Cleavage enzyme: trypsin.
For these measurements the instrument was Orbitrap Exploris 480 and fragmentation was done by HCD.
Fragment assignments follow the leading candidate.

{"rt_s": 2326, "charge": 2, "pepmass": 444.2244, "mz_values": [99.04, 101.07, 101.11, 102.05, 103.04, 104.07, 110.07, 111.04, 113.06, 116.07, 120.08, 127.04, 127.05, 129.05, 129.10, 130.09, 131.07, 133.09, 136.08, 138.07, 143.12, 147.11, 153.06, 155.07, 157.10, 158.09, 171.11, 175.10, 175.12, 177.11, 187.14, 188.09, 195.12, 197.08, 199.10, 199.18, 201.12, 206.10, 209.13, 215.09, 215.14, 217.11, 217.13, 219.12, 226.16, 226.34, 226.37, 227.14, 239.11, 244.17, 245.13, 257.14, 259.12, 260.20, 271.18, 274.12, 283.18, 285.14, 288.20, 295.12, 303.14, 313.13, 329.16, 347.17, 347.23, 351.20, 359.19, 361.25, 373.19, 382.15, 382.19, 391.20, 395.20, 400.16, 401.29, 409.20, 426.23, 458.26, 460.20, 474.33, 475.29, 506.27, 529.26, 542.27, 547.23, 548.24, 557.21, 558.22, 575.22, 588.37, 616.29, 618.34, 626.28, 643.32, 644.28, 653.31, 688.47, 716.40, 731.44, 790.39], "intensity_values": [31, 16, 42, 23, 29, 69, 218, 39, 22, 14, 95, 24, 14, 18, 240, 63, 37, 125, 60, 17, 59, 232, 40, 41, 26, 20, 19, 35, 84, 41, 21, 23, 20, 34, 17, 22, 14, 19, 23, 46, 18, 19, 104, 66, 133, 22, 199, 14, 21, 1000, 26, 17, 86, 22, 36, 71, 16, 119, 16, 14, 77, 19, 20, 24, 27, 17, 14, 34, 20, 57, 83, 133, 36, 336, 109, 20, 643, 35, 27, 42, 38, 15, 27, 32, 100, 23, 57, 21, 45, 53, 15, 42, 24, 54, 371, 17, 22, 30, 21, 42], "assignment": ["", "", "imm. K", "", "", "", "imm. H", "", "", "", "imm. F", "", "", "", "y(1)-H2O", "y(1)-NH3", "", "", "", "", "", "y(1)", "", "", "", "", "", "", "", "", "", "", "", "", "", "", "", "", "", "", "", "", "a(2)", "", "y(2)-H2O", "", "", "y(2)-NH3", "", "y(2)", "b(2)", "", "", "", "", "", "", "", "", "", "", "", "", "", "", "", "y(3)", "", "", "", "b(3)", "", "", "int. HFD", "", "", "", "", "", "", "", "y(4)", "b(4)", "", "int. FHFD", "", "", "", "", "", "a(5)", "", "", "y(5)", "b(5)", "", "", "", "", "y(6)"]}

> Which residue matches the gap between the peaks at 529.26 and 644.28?
Observed difference: 115.02. Matching residue: aspartate (D). Residue mass: 115.03.

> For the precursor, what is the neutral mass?
By the relation M = (m/z − 1.00728) × 2, M is 886.434 Da.

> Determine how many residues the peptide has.
It contains 7 residues.

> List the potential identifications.
PFHFDPK (99%)

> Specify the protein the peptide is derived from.
Unconventional myosin-Vb (MYO5B, Q9ULV0), residues 666 to 672.

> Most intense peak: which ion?
The ion at m/z 244.17 is y(2), corresponding to the last 2 residues (PK), charge 1+.

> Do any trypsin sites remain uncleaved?
No.

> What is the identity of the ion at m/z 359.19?
The identity of the m/z 359.19 peak is y(3): the last 3 residues (DPK), charge 1+.